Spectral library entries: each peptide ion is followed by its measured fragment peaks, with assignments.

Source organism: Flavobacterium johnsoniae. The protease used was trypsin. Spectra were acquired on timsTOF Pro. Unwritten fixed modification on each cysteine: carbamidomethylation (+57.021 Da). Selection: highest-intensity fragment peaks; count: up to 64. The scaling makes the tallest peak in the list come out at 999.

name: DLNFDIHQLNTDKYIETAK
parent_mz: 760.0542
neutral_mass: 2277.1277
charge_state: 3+
mz_values: [2278.13,2050.02,1935.99,1788.92,761.72,754.38,2174.07,780.90,2132.01,2032.01,749.03,627.29,1010.55,952.46,464.22,491.74,837.45,648.34,1009.55,320.20,597.31,571.27,462.23,484.26,713.70,969.56,752.95,762.41,886.46,463.21,640.66,757.66,650.25,757.90,967.51,572.29,882.42,619.65,512.76,690.35,756.44,748.38,229.11,490.23,989.94,230.12,235.12,662.35,1075.49,403.19,426.75,646.34,735.37,901.39,449.24,546.78,605.26,627.81,319.19,627.69,819.35,855.39,274.16,1258.66]
intensity_values: [999,413,107,99,93,62,60,47,42,41,36,27,27,26,26,23,23,23,21,21,20,20,19,18,18,17,17,17,17,17,17,17,16,16,16,16,16,15,15,15,15,14,14,14,14,14,14,14,14,13,13,13,13,13,13,13,13,13,12,12,12,12,12,12]
annotation: ["parent","y17","y16","y15",null,"parent-17^3+",null,"y13^2+","b18","y17-18",null,null,null,null,null,null,"y14^2+","y11^2+",null,null,null,null,null,"y8^2+",null,null,null,null,"y15-17^2+",null,null,null,null,null,"y8",null,null,null,null,null,null,null,null,"b4",null,null,null,null,null,null,"y7^2+",null,null,null,null,null,"b5",null,"y3",null,null,"b7",null,null]
Assignment confidence: 99%